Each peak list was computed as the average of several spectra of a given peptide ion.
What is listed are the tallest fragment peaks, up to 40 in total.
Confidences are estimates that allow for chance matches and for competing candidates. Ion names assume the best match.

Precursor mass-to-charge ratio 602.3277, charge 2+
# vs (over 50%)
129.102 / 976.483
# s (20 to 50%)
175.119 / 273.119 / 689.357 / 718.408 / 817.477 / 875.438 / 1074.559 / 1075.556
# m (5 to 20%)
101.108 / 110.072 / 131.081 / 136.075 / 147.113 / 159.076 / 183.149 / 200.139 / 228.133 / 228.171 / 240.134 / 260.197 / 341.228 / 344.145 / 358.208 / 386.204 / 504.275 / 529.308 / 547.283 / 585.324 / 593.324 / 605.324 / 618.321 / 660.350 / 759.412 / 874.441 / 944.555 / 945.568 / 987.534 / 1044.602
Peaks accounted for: 175.119 [y1 +R]; 547.283 [y5]; 618.321 [y6 +A]; 689.357 [y7 +A]; 875.438 [y8 +W]; 976.483 [y9 +T]; 1075.556 [y10 +V]; 228.171 [b2 +KV]; 273.119 [y2-NH3]; 101.108 [a1]; 593.324 [p-H2O 2+]
Ranking: {"KVTWAASLGDR": "confident"}
Modifications: none
Monoisotopic mass: 1202.6408 Da
Cleavages seen: 7 of 10
From protein: Transcription elongation factor GreB (greB, P30128)
Protein's organism: Escherichia coli
Order taken from the database: S7-D10

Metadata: Derived from Escherichia coli. Fragmentation technique: HCD.